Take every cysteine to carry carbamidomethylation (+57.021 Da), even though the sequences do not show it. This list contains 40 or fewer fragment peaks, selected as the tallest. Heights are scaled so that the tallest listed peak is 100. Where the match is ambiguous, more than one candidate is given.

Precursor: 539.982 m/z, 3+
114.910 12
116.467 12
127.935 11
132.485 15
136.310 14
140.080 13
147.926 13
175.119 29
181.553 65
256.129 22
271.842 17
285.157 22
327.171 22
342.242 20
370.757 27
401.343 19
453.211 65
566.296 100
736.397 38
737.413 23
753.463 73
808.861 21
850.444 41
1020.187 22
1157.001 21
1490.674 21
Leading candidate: KLKELGVNGLIYDR - very likely, 90%
Chemical formula: C73H124N20O21
Intensity explained: 39%
Bond coverage: 5 of 13
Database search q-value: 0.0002
Organism: Homo sapiens
Order not shown by the fragments: K1-V7, G9-L10, Y12-D13
Marked peaks: y4 = 566.296 | y3 = 453.211 | y7 = 850.444 | y6 = 736.397 | y1 = 175.119 | int. NGL = 285.157

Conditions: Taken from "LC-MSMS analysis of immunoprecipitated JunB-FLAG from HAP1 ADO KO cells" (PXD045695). Sample: Homo sapiens. Sample conditions: strain: HAP1; material: cells; genotype: ADO knockout, transfected with JUNB-FLAG plasmid; health: chronic myelogenous leukemia derived cell line; treatment: non-targeting control siRNA; dose: 25 nM siRNA; medium: IMDM; extract: JUNB-FLAG immunoprecipitation (Flag-Trap), Arg-C digest. Instrument: Orbitrap Eclipse; fragmentation: HCD.